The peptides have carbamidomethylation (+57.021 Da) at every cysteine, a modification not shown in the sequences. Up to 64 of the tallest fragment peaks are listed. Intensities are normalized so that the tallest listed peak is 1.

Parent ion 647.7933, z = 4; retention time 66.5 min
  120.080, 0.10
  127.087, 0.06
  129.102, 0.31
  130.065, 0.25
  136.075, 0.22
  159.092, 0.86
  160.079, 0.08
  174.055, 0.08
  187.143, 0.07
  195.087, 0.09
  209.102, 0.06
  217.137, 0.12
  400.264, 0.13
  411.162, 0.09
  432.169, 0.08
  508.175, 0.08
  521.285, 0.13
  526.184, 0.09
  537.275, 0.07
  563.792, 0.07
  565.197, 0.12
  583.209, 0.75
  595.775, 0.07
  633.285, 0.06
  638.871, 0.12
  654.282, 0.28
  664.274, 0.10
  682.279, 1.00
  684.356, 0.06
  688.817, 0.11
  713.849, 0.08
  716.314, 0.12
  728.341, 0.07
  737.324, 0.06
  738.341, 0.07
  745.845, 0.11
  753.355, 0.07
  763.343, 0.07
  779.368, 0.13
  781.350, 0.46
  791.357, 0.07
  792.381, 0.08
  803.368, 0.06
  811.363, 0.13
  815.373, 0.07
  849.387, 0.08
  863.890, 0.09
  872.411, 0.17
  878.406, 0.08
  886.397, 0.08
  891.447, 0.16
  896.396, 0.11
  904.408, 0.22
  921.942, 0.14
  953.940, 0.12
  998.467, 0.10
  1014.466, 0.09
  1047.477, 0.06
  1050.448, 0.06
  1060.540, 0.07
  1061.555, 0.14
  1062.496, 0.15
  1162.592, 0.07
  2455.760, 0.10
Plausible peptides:
* HGTDDGVVWMNW[Oxidation]KGSW[Dioxidation]YSMRK 0.55
* HGTDDGVVWMNWKGSW[Dioxidation]YSM[Oxidation]RK 0.25
* HGTDDGVVWMNW[Dioxidation]KGSWYSM[Oxidation]RK 0.05
The peaks do not settle the modification site.
Species: Homo sapiens
Peak annotations for the first candidate: 682.279: b7 | 159.092: Imm-W | 583.209: b6 | 781.350: b8 | 129.102: y1-H2O | 654.282: a7 | 136.075: Imm-Y | 904.408: y13(2+) | 521.285: y4 | 811.363: y12(2+) | 565.197: b6-H2O | 953.940: y14(2+) | 745.845: y11(2+) | 688.817: y10(2+) | 664.274: b7-H2O | 195.087: b2 | 411.162: b4 | 526.184: b5 | 432.169: int. WMN | 508.175: b5-H2O | 753.355: a8 | 791.357: b14-H2O(2+) | 763.343: b8-H2O | 737.324: y11-NH3(2+) | 684.356: y5

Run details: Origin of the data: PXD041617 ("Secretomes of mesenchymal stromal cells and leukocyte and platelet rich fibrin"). Material from Homo sapiens was analysed. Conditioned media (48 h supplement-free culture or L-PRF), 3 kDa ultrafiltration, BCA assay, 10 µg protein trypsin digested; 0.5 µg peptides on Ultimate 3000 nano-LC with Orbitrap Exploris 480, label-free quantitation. Recorded for this sample: material: L-PRF conditioned medium; extract: conditioned medium, 3 kDa ultrafiltration. Proteins were cut into peptides with trypsin. Note that fragmentation was by HCD.